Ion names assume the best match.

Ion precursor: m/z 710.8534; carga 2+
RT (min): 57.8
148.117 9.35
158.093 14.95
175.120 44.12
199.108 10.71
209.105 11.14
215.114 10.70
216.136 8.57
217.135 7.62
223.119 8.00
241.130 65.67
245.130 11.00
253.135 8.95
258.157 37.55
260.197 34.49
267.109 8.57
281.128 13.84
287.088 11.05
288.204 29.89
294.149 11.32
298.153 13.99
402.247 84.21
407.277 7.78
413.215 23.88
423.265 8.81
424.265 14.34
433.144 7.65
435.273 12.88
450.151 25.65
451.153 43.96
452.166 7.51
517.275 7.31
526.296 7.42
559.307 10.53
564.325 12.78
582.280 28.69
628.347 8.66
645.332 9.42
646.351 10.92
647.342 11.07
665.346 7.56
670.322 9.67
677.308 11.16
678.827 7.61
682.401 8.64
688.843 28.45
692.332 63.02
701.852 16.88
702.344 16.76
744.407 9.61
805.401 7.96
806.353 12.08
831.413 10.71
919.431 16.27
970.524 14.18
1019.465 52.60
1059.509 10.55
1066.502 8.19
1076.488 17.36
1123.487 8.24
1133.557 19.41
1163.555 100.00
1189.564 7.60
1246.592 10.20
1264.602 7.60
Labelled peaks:
175.120 → y1
402.247 → y4
517.275 → y5
677.308 → y6
806.353 → y7
919.431 → y8
1066.502 → y9
1163.555 → y10
582.280 → y10++
258.157 → b2
744.407 → b6
1019.465 → b8
1076.488 → b9
1189.564 → b10
1246.592 → b11
158.093 → y1-NH3
215.114 → y2-NH3
241.130 → b2-NH3
701.852 → precursor-H2O++
702.344 → precursor-NH3++
217.135 → internal-PF-CO
245.130 → internal-PF
Likeliest peptide: TRPFIEC[Carbamidomethyl]N[Deamidated]GLGR (confidence 99%)
PTMs: carbamidomethylation on C7 and deamidation on N8; Monoisotopic mass: 1419.6929 Da; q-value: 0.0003; Protein: Collagen IV NC1 domain-containing protein (A0A8R2LTC3); Species: Bombyx mori; Stretches of unproven order: T1-R2

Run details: The biological material was derived from Bombyx mori. Recorded for this sample: material: whole animal; time: pupa, day 3 post-pupation; stage: pupa. The enzyme used for digestion was trypsin. Instrument = Orbitrap Exploris 480; fragmentation = HCD.